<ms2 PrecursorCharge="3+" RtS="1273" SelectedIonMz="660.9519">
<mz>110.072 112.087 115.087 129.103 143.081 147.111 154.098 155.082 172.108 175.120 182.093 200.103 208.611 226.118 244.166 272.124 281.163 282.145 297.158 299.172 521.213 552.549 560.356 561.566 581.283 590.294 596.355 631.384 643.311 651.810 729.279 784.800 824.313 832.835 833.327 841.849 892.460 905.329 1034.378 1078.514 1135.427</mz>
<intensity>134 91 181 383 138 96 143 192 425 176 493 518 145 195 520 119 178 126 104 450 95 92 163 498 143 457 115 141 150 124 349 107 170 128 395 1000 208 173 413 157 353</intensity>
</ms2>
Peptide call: QAVPQANHTESC[+57.0215]HEC[+57.0215]GR - confident, 99%
PTMs: carbamidomethylation on C12 and carbamidomethylation on C15
Molecular formula: C77H121N29O29S2
Monoisotopic mass: 1979.8326 Da
Matched intensity: 63%
Backbone bonds with an ion: 8 of 16
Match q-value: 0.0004
Protein match: Pleckstrin homology domain-containing family A member 7 (PLEKHA7, Q6IQ23)
Measured neutral mass: 1979.834 Da
Order not shown by the fragments: Q1-A2, P4-Q5, A6-H8, S11-H13, E14-G16
Ions assigned: 175.120 = y1, 521.213 = y4, 905.329 = y7, 1034.378 = y8, 1135.427 = y9, 729.279 = y12^2, 841.849 = y14^2, 561.566 = y14^3, 200.103 = b2, 299.172 = b3, 784.800 = y13-NH3^2, 832.835 = y14-H2O^2, 833.327 = y14-NH3^2, 182.093 = b2-H2O, 281.163 = b3-H2O, 282.145 = b3-NH3, 172.108 = a2, 226.118 = PQ internal, 297.158 = PQA internal, 110.072 = Imm-H, 112.087 = Imm-R-NH3

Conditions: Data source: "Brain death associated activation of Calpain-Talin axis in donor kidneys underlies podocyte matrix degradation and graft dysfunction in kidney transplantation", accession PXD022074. The sample originates from Homo sapiens. Recorded for this sample: run type: fraction series; material: kidney cortex biopsy, pooled; fraction: gel slice 06. The digestion used trypsin. The experiment used Q Exactive HF as its mass spectrometer.